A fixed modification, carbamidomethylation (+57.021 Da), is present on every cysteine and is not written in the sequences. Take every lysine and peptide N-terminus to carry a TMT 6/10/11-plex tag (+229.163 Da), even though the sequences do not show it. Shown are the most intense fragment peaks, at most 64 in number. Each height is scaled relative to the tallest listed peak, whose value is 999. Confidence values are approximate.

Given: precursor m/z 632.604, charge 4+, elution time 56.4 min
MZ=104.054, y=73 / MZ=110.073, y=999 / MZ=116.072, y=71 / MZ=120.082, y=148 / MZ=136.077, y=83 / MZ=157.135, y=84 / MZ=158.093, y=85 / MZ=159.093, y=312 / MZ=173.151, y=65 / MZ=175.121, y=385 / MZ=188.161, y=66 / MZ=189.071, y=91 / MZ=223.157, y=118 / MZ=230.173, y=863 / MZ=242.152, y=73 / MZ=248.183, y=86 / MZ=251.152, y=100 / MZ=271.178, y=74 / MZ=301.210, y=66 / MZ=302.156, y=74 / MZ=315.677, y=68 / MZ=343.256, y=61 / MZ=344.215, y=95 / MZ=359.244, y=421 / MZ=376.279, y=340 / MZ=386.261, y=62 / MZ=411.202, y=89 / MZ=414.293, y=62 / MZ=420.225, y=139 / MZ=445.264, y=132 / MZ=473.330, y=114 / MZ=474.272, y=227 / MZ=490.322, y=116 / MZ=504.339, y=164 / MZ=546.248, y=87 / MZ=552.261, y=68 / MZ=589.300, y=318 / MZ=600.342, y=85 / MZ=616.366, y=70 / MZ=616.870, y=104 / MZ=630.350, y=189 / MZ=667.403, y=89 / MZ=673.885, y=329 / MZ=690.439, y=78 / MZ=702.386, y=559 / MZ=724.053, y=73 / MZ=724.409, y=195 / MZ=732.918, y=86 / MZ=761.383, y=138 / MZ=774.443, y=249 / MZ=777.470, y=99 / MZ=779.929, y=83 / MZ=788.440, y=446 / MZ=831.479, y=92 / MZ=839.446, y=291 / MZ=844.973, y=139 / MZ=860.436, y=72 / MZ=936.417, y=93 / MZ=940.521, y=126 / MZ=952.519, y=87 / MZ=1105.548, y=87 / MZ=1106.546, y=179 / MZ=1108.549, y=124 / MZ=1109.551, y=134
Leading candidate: NTQGMLKDTQLHLDDALR (prob. 99%)
Monoisotopic mass: 2526.3630 Da
Share of listed intensity explained: 65%
Backbone bonds with an ion: 14 of 17
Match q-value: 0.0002
Measured neutral mass: 2526.387 Da
Fragment assignments: {"y1": 175.121, "y3": 359.244, "y4": 474.272, "y5": 589.300, "y6": 702.386, "y7": 839.446, "y7²⁺": 420.225, "y8": 952.519, "b1": 344.215, "b2": 445.264, "b4": 630.350, "b5": 761.383, "b7²⁺": 616.366, "b8²⁺": 673.885, "b9²⁺": 724.409, "b10²⁺": 788.440, "b11²⁺": 844.973, "y1-NH3": 158.093, "y2-NH3": 271.178, "y14-H2O²⁺": 940.521, "b10-NH3²⁺": 779.929, "GM internal": 189.071, "LH-CO internal": 223.157, "QL internal": 242.152, "LH internal": 251.152, "GML internal": 302.156, "immonium M": 104.054, "immonium H": 110.073, "intact tag": 230.173, "b7²⁺ isotope": 616.870}

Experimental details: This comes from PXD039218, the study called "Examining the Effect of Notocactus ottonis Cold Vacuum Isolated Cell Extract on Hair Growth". Skin proteins extracted, FASP trypsin digestion, TMT 10-plex labelling, basic pH reversed-phase stage-tip fractionation into 12 fractions, LC-MS/MS on Q Exactive. Recorded for this sample: organism: Mus musculus; material: skin; treatment: vehicle (propylene glycol, ethanol, water); time: 1 week; fraction: 4. Digestion protease: trypsin. Measured on Q Exactive (HCD).